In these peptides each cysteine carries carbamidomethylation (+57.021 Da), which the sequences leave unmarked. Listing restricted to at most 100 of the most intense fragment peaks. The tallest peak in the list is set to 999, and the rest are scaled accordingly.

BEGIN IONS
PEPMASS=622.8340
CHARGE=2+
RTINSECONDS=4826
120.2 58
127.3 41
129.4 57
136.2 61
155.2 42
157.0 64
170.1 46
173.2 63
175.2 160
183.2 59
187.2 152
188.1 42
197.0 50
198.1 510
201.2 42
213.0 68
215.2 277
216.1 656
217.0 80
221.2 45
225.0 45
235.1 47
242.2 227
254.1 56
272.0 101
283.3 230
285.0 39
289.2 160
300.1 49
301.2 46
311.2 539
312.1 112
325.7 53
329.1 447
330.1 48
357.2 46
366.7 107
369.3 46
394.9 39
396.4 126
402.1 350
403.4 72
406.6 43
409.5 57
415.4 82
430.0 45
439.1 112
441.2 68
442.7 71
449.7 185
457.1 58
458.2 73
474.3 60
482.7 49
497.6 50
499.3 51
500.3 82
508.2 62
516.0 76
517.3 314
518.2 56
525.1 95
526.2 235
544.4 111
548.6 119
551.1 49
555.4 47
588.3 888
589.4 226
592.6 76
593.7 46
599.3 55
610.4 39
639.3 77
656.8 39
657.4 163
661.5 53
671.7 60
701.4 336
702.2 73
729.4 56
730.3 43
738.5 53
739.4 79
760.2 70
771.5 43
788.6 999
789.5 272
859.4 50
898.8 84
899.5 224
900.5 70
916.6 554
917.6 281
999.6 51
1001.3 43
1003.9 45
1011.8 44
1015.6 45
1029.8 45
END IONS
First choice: [Carbamyl]-ATLQSLADLNR 0.85
Modified residues: carbamylation on the N-terminus; Chemical formula: C51H89N17O19; Calculated mass: 1243.6521 Da; Explained intensity: 62%; From protein: Small ribosomal subunit protein uS9 (rpsI, A9W606); Protein's organism: Methylorubrum extorquens; Stretches of unproven order: A1-T2
Peak assignments: 175.2 y1 | 198.1 b2-H2O | 216.1 b2 | 272.0 y2-NH3 | 289.2 y2 | 311.2 b3-H2O | 329.1 b3 | 402.1 y3 | 439.1 b4-H2O | 457.1 b4 | 499.3 y4-H2O | 500.3 y4-NH3 | 517.3 y4 | 518.2 y4 M+1 | 526.2 b5-H2O | 544.4 b5 | 588.3 y5 | 589.4 y5 M+1 | 639.3 b6-H2O | 657.4 b6 | 701.4 y6 | 702.2 y6 M+1 | 788.6 y7 | 789.5 y7 M+1 | 899.5 y8-NH3 | 900.5 y8-NH3 M+1 | 916.6 y8 | 917.6 y8 M+1

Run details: Organism(s): Methylorubrum extorquens PA1. Sample conditions: strain: PA1; material: bacterial cells. Proteolysis: trypsin. Fragment spectra were generated by HCD and measured on Orbitrap Fusion. MS2 resolution: low (0.5 m/z tolerance).